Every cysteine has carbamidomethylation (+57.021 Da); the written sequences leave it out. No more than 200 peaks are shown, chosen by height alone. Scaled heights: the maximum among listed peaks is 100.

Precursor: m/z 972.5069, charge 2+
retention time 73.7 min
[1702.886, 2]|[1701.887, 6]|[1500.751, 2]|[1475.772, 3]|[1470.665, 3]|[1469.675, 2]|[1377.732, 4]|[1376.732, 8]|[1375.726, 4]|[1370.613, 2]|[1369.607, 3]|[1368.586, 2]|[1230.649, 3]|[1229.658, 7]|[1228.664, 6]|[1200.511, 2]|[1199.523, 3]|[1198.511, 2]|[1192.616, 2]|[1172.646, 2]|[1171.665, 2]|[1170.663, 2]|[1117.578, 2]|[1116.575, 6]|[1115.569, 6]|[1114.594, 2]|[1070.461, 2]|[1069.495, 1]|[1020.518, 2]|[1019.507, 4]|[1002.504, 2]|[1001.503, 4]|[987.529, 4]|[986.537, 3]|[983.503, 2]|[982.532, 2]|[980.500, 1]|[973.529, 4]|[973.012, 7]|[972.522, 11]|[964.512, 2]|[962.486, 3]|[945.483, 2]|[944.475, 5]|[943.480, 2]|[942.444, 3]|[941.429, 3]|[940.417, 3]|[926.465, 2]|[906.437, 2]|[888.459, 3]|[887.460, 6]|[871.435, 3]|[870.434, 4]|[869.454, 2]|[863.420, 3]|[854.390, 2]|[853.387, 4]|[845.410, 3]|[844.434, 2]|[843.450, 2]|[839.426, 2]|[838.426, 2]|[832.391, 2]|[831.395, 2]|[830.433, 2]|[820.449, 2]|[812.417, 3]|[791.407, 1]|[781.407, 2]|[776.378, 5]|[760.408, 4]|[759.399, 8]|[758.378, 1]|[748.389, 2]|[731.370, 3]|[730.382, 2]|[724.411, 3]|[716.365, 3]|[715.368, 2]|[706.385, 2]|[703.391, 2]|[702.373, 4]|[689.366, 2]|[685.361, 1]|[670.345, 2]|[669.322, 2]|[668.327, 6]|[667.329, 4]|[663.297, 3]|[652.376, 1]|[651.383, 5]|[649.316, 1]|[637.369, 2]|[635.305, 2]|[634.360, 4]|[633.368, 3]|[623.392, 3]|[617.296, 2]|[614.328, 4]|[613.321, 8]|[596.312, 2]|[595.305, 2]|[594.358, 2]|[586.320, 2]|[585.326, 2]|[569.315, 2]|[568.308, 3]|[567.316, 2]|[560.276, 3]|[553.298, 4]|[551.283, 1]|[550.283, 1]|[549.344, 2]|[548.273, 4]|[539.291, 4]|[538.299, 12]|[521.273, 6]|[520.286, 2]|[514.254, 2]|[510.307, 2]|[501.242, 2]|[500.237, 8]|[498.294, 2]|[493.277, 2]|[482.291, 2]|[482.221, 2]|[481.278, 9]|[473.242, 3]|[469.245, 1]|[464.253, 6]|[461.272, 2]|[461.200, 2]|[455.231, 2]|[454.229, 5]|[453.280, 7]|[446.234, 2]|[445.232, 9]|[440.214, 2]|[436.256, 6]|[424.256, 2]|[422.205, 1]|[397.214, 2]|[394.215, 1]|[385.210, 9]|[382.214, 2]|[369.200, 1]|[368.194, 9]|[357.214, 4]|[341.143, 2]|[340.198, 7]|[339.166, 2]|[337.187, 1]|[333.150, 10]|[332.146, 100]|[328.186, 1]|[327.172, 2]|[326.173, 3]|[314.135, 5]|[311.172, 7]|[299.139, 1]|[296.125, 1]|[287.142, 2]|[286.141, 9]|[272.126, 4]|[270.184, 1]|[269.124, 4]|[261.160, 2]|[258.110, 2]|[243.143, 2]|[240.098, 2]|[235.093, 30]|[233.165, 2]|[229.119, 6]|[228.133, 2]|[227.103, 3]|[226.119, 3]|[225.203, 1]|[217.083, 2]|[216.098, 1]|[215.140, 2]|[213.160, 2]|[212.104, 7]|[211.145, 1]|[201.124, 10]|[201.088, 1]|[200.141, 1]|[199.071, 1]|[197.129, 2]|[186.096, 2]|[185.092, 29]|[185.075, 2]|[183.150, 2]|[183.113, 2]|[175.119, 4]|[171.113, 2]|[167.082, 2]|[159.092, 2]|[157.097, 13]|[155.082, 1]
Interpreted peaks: no ion series assigned
Sequences that fit: no confident match

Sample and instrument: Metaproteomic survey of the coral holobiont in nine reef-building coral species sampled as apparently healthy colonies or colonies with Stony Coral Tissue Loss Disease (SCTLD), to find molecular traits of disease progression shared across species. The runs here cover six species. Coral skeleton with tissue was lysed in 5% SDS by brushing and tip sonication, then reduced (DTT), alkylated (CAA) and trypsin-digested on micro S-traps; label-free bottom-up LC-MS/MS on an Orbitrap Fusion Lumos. Sample details: organism: Diploria labyrinthiformis; material: coral nubbin (tissue with skeleton). Digestion enzyme: trypsin. These spectra were measured on Orbitrap Fusion Lumos.